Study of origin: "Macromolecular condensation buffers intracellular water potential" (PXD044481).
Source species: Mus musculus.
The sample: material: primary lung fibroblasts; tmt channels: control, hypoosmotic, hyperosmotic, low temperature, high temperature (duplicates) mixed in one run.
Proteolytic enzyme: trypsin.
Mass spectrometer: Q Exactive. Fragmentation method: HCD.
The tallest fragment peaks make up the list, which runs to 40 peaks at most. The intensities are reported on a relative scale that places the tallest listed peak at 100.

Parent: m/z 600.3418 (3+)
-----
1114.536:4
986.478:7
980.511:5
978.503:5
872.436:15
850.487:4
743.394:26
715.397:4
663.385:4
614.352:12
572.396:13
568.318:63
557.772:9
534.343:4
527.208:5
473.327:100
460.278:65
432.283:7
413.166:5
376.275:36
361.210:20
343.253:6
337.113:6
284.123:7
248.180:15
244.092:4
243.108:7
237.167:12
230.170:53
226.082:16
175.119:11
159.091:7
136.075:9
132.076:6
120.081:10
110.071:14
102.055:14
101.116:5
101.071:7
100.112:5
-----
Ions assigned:
m/z 376.275: y1
m/z 473.327: y2
m/z 237.167: y2 2+
m/z 572.396: y3
m/z 361.210: b1
m/z 460.278: b2
m/z 614.352: b4
m/z 743.394: b5
m/z 872.436: b6
m/z 986.478: b7
m/z 1114.536: b8
m/z 432.283: a2
m/z 715.397: a5
m/z 226.082: int. EN-H2O
m/z 243.108: int. NQ
m/z 244.092: int. EN
m/z 284.123: int. PGE
m/z 413.166: int. PGEE
m/z 527.208: int. PGEEN
m/z 101.071: imm Q
m/z 102.055: imm E
m/z 230.170: cleaved tag
Best candidate: [TMT6plex]-MVPGEENQLVPK[TMT6plex]
Estimated probability: 0.99
Chemical formula: C74[13C]8H137N17[15N]2O23S
Theoretical neutral mass: 1798.0065 Da
Explained intensity: 70%
Neutral mass: 1798.004 Da
Order not fixed by the main ion series: P3-G4